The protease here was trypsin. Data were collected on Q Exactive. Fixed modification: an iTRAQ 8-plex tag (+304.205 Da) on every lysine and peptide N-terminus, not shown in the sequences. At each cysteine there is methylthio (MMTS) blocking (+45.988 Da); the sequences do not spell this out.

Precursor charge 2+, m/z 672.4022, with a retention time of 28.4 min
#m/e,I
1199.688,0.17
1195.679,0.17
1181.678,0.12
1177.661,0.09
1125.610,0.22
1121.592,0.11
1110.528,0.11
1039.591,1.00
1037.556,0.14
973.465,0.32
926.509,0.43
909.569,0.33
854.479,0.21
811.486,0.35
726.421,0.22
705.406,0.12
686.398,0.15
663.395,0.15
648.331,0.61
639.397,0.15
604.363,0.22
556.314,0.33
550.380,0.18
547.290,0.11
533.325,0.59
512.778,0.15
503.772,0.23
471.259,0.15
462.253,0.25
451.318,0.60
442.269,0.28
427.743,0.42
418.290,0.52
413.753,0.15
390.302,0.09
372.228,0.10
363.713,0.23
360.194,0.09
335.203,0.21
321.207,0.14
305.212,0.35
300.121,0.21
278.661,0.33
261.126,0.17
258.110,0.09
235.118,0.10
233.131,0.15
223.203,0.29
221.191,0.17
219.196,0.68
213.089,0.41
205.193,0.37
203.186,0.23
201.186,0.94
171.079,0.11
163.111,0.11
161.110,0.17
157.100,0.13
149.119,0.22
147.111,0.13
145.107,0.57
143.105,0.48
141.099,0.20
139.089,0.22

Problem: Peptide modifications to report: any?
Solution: Yes, as follows: deamidation on N2.

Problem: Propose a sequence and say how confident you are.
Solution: IN[Deamidated]ATSTK
Match confidence: very high

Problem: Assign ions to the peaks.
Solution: 451.318 = y1, 639.397 = y3, 811.486 = y5, 926.509 = y6, 418.290 = b1, 533.325 = b2, 604.363 = b3, 705.406 = b4, 390.302 = a1, 663.395 = parent-H2O^2, 305.212 = intact tag

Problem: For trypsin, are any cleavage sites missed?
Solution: None present.

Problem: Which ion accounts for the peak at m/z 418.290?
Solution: m/z 418.290 corresponds to b1, i.e. the first residue (I), charge 1+.

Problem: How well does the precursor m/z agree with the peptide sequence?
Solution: The error is -1.4 ppm, given a calculated m/z of 672.4032.